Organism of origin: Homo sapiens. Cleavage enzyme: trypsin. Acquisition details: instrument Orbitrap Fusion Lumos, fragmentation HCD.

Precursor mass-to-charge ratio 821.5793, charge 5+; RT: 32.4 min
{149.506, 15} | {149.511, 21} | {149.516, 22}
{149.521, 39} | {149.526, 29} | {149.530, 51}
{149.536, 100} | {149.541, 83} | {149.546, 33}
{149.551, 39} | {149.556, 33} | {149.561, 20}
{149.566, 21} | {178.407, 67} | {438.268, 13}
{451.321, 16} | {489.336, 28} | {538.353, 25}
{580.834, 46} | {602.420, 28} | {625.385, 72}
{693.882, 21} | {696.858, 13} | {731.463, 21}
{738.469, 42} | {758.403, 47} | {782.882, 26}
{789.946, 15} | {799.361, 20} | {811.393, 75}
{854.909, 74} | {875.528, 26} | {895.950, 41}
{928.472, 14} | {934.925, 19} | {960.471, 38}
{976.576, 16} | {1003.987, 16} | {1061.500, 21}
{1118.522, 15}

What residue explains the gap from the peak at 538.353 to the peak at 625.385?
Subtraction gives 87.032, which matches the residue mass of serine (S) (87.032).

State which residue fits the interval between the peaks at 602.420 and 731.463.
Gap of 129.043 observed, consistent with residue mass 129.043 for glutamate (E).

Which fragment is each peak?
451.321 y1, 538.353 y2, 625.385 y3, 738.469 y4, 875.528 y5, 438.268 y5^2, 976.576 y6, 696.858 y9^2, 782.882 y11^2, 811.393 y12^2, 854.909 y13^2, 934.925 y14^2, 489.336 b2, 602.420 b3, 731.463 b4, 580.834 b8^2, 693.882 b10^2, 758.403 b11^2, 895.950 b13^2, 960.471 b14^2, 1003.987 b15^2, 1061.500 b16^2, 1118.522 b17^2

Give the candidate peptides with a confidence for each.
1) [+304.2071]-IALESEGRPEEQM[+15.9949]ESDNC[+57.0215]SGGDDDWTHLSSK[+304.2071]	99%

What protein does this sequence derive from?
Sequestosome-1 (SQSTM1, Q13501), residues 314 to 344.

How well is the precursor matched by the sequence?
The error is -0.4 ppm relative to the theoretical m/z of 821.5796.

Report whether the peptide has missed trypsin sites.
None present.